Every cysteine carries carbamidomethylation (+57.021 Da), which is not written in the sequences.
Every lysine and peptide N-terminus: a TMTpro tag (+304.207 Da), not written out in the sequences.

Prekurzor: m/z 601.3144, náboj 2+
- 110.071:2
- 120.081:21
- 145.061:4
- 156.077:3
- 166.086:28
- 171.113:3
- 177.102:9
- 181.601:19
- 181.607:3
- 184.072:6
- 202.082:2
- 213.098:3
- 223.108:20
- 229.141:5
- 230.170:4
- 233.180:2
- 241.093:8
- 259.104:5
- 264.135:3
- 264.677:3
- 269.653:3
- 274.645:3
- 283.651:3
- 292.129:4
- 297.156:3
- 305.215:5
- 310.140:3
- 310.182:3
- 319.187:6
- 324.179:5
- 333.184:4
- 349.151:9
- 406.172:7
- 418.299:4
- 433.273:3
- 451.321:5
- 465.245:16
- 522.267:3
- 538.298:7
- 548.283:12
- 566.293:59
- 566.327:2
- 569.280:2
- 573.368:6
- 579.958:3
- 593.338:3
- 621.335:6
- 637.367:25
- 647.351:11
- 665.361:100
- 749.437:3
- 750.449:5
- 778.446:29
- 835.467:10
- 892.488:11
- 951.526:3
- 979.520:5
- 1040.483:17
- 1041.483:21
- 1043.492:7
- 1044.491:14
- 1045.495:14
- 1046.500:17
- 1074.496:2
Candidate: CTVIGGSGF
Match confidence: confident
PTMs: only the fixed ones
Elemental formula: C46[13C]7H85N11[15N]2O16S
Theoretical neutral mass: 1200.6133 Da
Mass error: +0.7 ppm
Bond coverage: 8 of 8
Protein match: Sterol-4-alpha-carboxylate 3-dehydrogenase, decarboxylating (Nsdhl, Q9R1J0)
Species: Mus musculus
Measured neutral mass: 1200.614 Da
Peptide ends: one end was not made by the enzyme
Order not fixed by the main ion series: none
Peak labels:
m/z 120.081: Imm-F
m/z 145.061: GS internal
m/z 166.086: y1
m/z 171.113: IG internal
m/z 184.072: GGS-H2O internal
m/z 202.082: GGS internal
m/z 223.108: y2
m/z 259.104: GGSG internal
m/z 292.129: y3-H2O
m/z 305.215: whole tag
m/z 310.140: y3
m/z 349.151: y4-H2O
m/z 406.172: y5-H2O
m/z 465.245: b1
m/z 538.298: a2
m/z 548.283: b2-H2O
m/z 566.293: b2
m/z 637.367: a3
m/z 647.351: b3-H2O
m/z 665.361: b3
m/z 750.449: a4
m/z 778.446: b4
m/z 835.467: b5
m/z 892.488: b6
m/z 951.526: a7
m/z 979.520: b7

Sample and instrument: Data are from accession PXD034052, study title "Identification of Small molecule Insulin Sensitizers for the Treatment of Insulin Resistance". The sample material stems from Mus musculus. Sample conditions: multiplex: pooled TMTpro-16plex channels of mixed experimental conditions. Peptides were generated by digestion with trypsin. Spectra were acquired by HCD fragmentation; the instrument was Orbitrap Eclipse.